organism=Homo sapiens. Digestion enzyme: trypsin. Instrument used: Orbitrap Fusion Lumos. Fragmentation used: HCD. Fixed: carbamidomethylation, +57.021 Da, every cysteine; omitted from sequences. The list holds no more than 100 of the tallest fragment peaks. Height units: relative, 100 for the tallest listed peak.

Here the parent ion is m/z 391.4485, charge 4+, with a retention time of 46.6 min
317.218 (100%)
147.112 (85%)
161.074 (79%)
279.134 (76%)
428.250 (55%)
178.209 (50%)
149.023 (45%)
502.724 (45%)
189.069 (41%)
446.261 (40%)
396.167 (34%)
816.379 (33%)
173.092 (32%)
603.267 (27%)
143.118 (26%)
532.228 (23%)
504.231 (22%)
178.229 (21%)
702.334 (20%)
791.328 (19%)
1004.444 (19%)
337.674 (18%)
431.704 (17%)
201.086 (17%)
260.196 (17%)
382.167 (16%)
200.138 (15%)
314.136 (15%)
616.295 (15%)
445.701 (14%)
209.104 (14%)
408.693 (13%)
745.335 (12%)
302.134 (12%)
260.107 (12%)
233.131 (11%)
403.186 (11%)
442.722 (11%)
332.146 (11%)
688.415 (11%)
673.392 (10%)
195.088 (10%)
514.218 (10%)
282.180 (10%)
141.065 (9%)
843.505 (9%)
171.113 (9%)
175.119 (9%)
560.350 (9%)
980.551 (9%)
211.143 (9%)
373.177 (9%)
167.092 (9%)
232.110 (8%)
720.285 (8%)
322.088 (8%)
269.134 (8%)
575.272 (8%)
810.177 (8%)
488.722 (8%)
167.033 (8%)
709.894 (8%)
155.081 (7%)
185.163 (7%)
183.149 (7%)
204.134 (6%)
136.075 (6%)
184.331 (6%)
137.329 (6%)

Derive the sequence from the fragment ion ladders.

The precursor ion at m/z 391.4485 carries charge 4+, so its neutral mass is 1561.765 Da.

y ions, from the C-terminus, starting at water plus a proton (19.018):
y1 147.112: +128.094 = K
y2 260.196: +113.084 = L/I
y3 317.218: +57.022 = G
y4 446.261: +129.043 = E
y6 673.392: +227.131 = possibly A + R, or L/I + N, or Q + V (order not shown)
y8 843.505: +170.113 = possibly A + V, or G + L/I (order not shown)
y9 980.551: +137.046 = H
Interval from the last y ion to the full peptide (MH+): 582.22 = unidentified residues

Here is the b series, read from the N-terminus and starting from a proton (1.007):
b2 189.069: +188.062 = possibly G + M, or S + T (order not shown)
b3 260.107: +71.038 = A
b ion 720.285: +460.178 = unidentified residues
b ion 791.328: +71.043 = A
b ion 1004.444: +213.116 = possibly G + R, or N + V (order not shown)

Joining the ladders at b 260.107 and y 980.551: 323.12 = possibly H + W (order not shown)
Joining the ladders at b 791.328 and y 673.392: 99.06 = V
Joining the ladders at b 1004.444 and y 673.392: 114.06 = N
Joining the ladders at b 1004.444 and y 446.261: 113.07 = L/I

These singly charged ions give only part of the sequence: <gap 188.062>A<gap 323.12>HAVNLEGLK. Leu and Ile weigh the same, so both are written L.

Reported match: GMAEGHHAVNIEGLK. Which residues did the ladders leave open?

188.062 = GM (calculated 188.062)
323.12 = EGH (calculated 323.123)
Total: 1561.767 Da calculated, 1561.765 Da from the precursor.

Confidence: confident, 99%
Interpreted peaks:
- AV-CO internal, 143.12
- y_1, 147.11
- a_2, 161.07
- GH-CO internal, 167.09
- AV internal, 171.11
- AE-CO internal, 173.09
- b_2, 189.07
- GH internal, 195.09
- AE internal, 201.09
- HA internal, 209.10
- a_3, 232.11
- b_3, 260.11
- y_2, 260.20
- y_3, 317.22
- GHH internal, 332.15
- b_11^3, 373.18
- b_8^2, 396.17
- GHHA internal, 403.19
- y_4-H2O, 428.25
- b_9^2, 445.70
- y_4, 446.26
- b_10^2, 502.72
- y_6, 673.39
- b_7, 720.29
- b_8, 791.33
- y_8, 843.51
- y_9, 980.55
- b_10, 1004.44